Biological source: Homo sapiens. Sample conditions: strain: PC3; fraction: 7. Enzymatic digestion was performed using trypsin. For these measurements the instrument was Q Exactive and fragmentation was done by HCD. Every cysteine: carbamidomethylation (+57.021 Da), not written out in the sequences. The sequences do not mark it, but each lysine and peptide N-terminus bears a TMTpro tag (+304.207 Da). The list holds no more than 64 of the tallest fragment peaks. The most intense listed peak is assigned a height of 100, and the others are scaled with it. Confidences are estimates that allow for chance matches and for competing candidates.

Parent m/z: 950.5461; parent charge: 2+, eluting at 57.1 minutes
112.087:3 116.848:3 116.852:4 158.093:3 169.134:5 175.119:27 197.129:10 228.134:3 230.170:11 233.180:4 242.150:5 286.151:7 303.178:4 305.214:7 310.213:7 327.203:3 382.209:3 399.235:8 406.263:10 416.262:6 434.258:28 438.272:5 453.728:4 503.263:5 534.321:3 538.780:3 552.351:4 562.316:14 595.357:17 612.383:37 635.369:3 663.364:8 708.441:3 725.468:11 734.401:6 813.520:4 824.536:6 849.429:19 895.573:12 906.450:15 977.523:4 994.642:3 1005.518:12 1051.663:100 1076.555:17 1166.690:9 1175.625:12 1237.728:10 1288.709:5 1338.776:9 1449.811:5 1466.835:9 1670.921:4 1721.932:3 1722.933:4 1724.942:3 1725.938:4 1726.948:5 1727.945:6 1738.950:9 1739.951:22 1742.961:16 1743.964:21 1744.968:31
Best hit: EQTADGVAVIPVLQR [99%]
Modifications: only the fixed ones; Precursor error: +1.4 ppm; Intensity explained: 74%; Bond coverage: 13 of 14; Observed mass: 1899.078 Da; Residues whose order the peaks leave open: P11-V12
Fragment annotation: {"175.119": "y1", "303.178": "y2", "416.262": "y3", "612.383": "y5", "725.468": "y6", "824.536": "y7", "895.573": "y8", "994.642": "y9", "1051.663": "y10", "1166.690": "y11", "1237.728": "y12", "1338.776": "y13", "1466.835": "y14", "434.258": "b1", "562.316": "b2", "663.364": "b3", "734.401": "b4", "849.429": "b5", "906.450": "b6", "1005.518": "b7", "1076.555": "b8", "1175.625": "b9", "1288.709": "b10", "158.093": "y1-NH3", "286.151": "y2-NH3", "399.235": "y3-NH3", "595.357": "y5-NH3", "708.441": "y6-NH3", "1449.811": "y14-NH3", "406.263": "a1", "534.321": "a2", "635.369": "a3", "977.523": "a7", "169.134": "int(PV-CO)", "197.129": "int(PV)", "228.134": "int(GVA)", "242.150": "int(LQ)", "310.213": "int(VIP)", "327.203": "int(GVAV)", "438.272": "int(PVLQ)", "112.087": "imm R-NH3", "305.214": "intact tag"}